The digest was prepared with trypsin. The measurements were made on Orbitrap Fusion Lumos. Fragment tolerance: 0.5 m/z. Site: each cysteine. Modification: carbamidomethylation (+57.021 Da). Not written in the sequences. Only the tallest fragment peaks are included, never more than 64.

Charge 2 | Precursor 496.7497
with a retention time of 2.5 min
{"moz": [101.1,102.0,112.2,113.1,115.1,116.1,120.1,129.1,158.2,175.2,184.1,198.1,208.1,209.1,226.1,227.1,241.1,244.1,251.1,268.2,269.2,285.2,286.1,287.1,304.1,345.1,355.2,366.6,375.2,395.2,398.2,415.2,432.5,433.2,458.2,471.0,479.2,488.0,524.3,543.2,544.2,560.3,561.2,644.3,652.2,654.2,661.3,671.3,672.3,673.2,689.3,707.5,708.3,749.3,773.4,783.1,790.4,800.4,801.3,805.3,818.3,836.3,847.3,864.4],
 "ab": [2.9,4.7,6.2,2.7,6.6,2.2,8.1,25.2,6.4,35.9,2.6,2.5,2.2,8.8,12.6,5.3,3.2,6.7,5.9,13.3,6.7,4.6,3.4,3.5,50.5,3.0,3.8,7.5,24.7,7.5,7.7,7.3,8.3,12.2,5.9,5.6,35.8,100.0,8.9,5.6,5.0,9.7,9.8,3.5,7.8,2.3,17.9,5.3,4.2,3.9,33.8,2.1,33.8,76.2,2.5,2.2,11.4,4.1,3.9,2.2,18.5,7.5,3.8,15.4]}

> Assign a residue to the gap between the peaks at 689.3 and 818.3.
Gap of 129.0 observed, consistent with residue mass 129.0 for glutamate (E).

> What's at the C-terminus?
R, that is, arginine.

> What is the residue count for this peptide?
The peptide has 7 residues.

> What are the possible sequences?
QRFQEER - very high

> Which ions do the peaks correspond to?
a1+ (101.1) | immonium F (120.1) | y1-NH3+ (158.2) | y1+ (175.2) | b2-NH3+ (268.2) | b2+ (285.2) | y2-NH3+ (287.1) | y2+ (304.1) | y3+ (433.2) | prec-H2O++ (488.0) | b4+ (560.3) | y4+ (561.2) | a5+ (661.3) | b5-H2O+ (671.3) | b5+ (689.3) | y5+ (708.3) | a6+ (790.4) | b6-H2O+ (800.4) | b6+ (818.3) | y6+ (864.4)

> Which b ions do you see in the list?
b2, b4, b5 and b6.

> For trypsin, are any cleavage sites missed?
The peptide has 1, after R2.